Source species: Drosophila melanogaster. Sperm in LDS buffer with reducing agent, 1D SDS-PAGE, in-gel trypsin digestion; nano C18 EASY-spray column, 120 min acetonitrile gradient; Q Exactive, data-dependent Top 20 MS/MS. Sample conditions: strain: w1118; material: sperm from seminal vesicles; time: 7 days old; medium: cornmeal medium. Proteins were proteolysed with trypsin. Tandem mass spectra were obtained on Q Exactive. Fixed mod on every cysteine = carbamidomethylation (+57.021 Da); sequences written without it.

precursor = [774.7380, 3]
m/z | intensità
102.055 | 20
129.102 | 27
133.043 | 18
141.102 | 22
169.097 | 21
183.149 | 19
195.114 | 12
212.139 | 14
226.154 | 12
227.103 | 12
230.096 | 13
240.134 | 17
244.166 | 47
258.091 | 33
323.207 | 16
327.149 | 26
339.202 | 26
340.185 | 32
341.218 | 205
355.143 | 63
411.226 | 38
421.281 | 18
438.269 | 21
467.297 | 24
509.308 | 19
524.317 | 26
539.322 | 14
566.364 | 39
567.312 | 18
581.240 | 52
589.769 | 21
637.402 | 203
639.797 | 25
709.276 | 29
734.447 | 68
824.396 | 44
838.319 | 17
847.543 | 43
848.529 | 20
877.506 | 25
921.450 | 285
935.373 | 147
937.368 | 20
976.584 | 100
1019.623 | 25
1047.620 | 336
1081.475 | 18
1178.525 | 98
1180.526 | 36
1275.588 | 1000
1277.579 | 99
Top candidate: KPAAVVAPIEAPPCPPCPEPPK
Conf.: 99%
Other contenders: -
Modified residues: only the fixed ones
Theoretical neutral mass: 2321.1912 Da
Matched intensity: 87%
Bonds covered: 15 of 21
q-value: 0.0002
Protein match: AT18705p (NEST:bs17h08, Q9V3G9)
Protein's organism: Drosophila melanogaster
Measured neutral mass: 2321.192 Da
Peak annotations:
y2 244.166
y3 341.218
y5 567.312
y7 824.396
y8 921.450
y9 1081.475
y10 1178.525
y10++ 589.769
y11 1275.588
b2 226.154
b5 467.297
b6 566.364
b7 637.402
b8 734.447
b9 847.543
b10 976.584
b11 1047.620
b11++ 524.317
y1-H2O 129.102
y3-H2O 323.207
a11 1019.623
int. PA-CO 141.102
int. PA 169.097
int. PP 195.114
int. PE 227.103
int. PC-CO 230.096
int. PAA 240.134
int. PC 258.091
int. PAAV 339.202
int. PIE 340.185
int. PPC 355.143
int. APIE 411.226
int. PAAVV 438.269
int. PAAVVA 509.308
int. PPCPE 581.240
int. PPCPPC 709.276
E immonium 102.055
C(cam) immonium 133.043